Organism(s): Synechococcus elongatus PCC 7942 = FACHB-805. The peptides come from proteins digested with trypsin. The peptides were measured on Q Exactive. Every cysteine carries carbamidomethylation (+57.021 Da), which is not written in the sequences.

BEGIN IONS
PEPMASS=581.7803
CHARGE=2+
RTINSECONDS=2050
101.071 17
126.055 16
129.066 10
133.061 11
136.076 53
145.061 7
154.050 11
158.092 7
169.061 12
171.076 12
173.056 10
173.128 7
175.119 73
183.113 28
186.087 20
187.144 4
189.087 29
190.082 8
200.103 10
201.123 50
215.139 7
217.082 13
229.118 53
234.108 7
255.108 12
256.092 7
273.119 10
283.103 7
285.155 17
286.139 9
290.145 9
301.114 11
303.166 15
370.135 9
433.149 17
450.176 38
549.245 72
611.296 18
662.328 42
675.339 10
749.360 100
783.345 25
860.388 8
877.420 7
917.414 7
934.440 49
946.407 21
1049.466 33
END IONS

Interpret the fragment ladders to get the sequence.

The neutral mass of the precursor (m/z 581.7803, 2+) is 1161.546 Da.

From the C-terminus, the y series, with water plus one proton (19.018) as its origin:
y1 175.119: +156.101 = R
y2 290.145: +115.026 = D
y3 450.176: +160.031 = C(+57.02)
y4 549.245: +99.069 = V
y5 662.328: +113.083 = L/I
y6 749.360: +87.032 = S
y7 877.420: +128.060 = Q
y8 934.440: +57.020 = G
y9 1049.466: +115.026 = D
Interval from the last y ion to the full peptide (MH+): 113.09 = L/I

Take a proton (1.007) as the start and read the b series from the N-terminus:
b2 229.118: +228.111 = tentatively D + L/I, or E + V, or M + P, order unknown
b3 286.139: +57.021 = G

Matched peptide: LDGQSIVCDR. Calculated mass: 1161.545 Da. The masses do not tell L from I, so that choice is not read from the ladders.

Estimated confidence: near certain
Peaks accounted for: 175.12 -> y1, 290.15 -> y2, 450.18 -> y3, 549.25 -> y4, 662.33 -> y5, 749.36 -> y6, 877.42 -> y7, 934.44 -> y8, 1049.47 -> y9, 229.12 -> b2, 286.14 -> b3, 158.09 -> y1-NH3, 273.12 -> y2-NH3, 433.15 -> y3-NH3, 860.39 -> y7-NH3, 917.41 -> y8-NH3, 201.12 -> a2, 145.06 -> internal DG-CO, 173.06 -> internal DG, 186.09 -> internal GQ, 301.11 -> internal DGQ, 101.07 -> imm Q